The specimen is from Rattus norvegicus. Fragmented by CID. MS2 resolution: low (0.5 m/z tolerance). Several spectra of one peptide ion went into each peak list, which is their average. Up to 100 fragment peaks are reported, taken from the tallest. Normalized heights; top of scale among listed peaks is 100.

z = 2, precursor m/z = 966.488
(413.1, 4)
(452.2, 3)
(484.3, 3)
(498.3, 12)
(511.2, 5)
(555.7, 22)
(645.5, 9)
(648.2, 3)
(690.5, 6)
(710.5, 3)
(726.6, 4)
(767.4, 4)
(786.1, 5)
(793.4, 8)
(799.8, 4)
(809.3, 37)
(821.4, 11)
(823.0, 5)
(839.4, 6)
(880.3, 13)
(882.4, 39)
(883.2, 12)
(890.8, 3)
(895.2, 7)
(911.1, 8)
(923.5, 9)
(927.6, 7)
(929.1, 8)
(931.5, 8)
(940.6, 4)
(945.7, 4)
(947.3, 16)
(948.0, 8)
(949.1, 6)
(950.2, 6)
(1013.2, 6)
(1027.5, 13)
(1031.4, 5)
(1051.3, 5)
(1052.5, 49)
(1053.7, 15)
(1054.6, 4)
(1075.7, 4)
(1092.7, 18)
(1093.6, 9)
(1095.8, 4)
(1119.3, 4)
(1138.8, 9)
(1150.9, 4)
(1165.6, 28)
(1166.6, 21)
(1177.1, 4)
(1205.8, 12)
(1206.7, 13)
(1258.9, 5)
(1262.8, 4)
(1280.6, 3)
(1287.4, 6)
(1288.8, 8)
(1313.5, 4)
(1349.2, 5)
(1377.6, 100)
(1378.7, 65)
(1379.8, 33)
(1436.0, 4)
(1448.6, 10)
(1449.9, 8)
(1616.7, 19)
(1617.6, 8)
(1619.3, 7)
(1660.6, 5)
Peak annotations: [(498.3, "y_4"), (645.5, "y_5"), (1052.5, "y_8"), (1165.6, "y_9"), (1280.6, "y_10"), (1377.6, "y_11"), (1448.6, "y_12"), (1616.7, "y_14"), (809.3, "y_14²⁺"), (882.4, "y_15²⁺"), (413.1, "b_4"), (484.3, "b_5"), (767.4, "b_8"), (880.3, "b_9"), (1660.6, "b_15"), (1053.7, "y_8 M+1"), (1166.6, "y_9 M+1"), (1378.7, "y_11 M+1"), (1617.6, "y_14 M+1")]
Likeliest peptide: APFPAAPDIPYFFPEPR
Posterior probability: 98%
Chemical formula: C96H130N20O23
Theoretical neutral mass: 1930.9618 Da
Explained intensity: 53%
Backbone bonds with an ion: 11 of 16
Source protein: Adhesion G-protein coupled receptor G1 (Adgrg1, Q8K3V3)
Position in protein: 69-85